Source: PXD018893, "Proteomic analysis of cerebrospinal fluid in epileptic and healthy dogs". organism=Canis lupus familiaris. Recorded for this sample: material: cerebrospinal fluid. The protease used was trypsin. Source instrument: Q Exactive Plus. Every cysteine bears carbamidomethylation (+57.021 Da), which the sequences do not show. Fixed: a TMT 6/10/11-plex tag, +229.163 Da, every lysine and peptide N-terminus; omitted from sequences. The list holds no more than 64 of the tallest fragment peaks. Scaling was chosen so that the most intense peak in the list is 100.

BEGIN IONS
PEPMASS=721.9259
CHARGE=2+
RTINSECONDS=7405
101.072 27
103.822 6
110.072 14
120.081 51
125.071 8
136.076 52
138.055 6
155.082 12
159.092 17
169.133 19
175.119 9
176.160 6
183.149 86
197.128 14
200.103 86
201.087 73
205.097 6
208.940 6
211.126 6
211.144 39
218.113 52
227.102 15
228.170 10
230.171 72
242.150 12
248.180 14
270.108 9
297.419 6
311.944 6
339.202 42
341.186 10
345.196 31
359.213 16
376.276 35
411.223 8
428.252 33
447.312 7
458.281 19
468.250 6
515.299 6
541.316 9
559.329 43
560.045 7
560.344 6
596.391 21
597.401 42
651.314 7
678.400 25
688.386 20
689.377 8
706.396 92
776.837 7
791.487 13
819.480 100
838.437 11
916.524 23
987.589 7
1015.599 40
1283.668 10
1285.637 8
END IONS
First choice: DLTFLPVPIQA
Confidence: secure
Monoisotopic mass: 1441.8384 Da; Precursor mass error: -0.8 ppm; Share of listed intensity explained: 71%; Bonds covered: 8 of 10; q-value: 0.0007; Specificity: one end was not made by the enzyme; Order not fixed by the main ion series: P8-I9, Q10-A11
Fragment assignments:
| m/z | ion |
|---|---|
| 819.480 | b5 |
| 706.396 | b4 |
| 183.149 | int LP-CO |
| 200.103 | y2-H2O |
| 201.087 | y2-NH3 |
| 230.171 | whole tag |
| 218.113 | y2 |
| 120.081 | imm(F) |
| 559.329 | b3 |
| 339.202 | int PIQ |
| 1015.599 | b7 |
| 211.144 | int LP |
| 428.252 | y4 |
| 345.196 | b1 |
| 101.072 | imm(Q) |
| 678.400 | a4 |
| 916.524 | b6 |
| 688.386 | b4-H2O |
| 169.133 | int PV-CO |
| 458.281 | b2 |
| 197.128 | int PV |
| 791.487 | a5 |
| 242.150 | int IQ |
| 541.316 | b3-H2O |
| 411.223 | y4-NH3 |